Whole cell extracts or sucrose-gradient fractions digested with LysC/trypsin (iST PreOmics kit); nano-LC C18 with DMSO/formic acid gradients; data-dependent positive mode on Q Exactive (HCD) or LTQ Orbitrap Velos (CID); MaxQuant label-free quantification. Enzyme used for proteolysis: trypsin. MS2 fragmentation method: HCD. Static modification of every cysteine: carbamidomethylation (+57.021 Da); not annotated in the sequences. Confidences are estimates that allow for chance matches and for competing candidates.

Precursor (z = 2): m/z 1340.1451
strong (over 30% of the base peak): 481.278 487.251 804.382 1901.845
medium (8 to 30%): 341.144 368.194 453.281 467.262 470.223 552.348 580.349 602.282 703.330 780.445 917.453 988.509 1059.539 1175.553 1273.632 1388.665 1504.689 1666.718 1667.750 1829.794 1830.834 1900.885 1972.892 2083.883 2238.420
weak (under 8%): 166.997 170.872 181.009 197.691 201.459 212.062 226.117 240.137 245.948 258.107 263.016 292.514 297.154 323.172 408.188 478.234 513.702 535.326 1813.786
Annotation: 487.251 (y4+), 602.282 (y5+), 703.330 (y6+), 804.382 (y7+), 917.453 (y8+), 988.509 (y9+), 1059.539 (y10+), 1273.632 (y12+), 1388.665 (y13+), 1666.718 (y15+), 1829.794 (y16+), 226.117 (b3+), 297.154 (b4+), 368.194 (b5+), 481.278 (b6+), 580.349 (b7+), 470.223 (y4-NH3+), 453.281 (a6+), 240.137 (PAA internal), 258.107 (DAA internal), 341.144 (PNE internal)
Suggested sequence: GPAAALVQAAYYDDVDAALTTDPNEK
Reliability: firm
Close rivals: none close
PTMs: none; Precursor error: +1.7 ppm